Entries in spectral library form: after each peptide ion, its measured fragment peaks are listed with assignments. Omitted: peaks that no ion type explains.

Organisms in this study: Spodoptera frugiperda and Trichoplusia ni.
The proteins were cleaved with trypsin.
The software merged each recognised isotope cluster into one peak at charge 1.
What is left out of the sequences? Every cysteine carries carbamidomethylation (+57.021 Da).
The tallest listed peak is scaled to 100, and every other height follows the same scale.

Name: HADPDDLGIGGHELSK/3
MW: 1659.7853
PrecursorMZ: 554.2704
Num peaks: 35
129.102 4 y1-H2O
130.086 3 y1-NH3
147.113 3 y1
181.109 6 a2
195.087 2 internal-GH
209.104 16 b2
213.087 2 internal-DP
234.145 10 y2
252.110 8 internal-GGH
306.118 12 b3-H2O
307.170 2 y5++
324.130 33 b3
328.116 10 internal-DPD
347.229 4 y3
364.190 14 y7++
381.152 20 internal-GGHE
382.661 2 b7++
411.178 2 b8++
420.733 3 y8++
449.241 4 y9++
476.273 10 y4
536.211 9 b5
593.267 3 b12++
633.235 7 b6-H2O
651.237 100 b6
670.353 9 y6
709.364 8 y7-H2O
727.373 91 y7
746.319 3 b7-H2O
764.329 4 b7
821.344 74 b8
840.463 12 y8
879.467 3 y9-H2O
897.480 44 y9
934.422 2 b9
Estimated confidence: 99%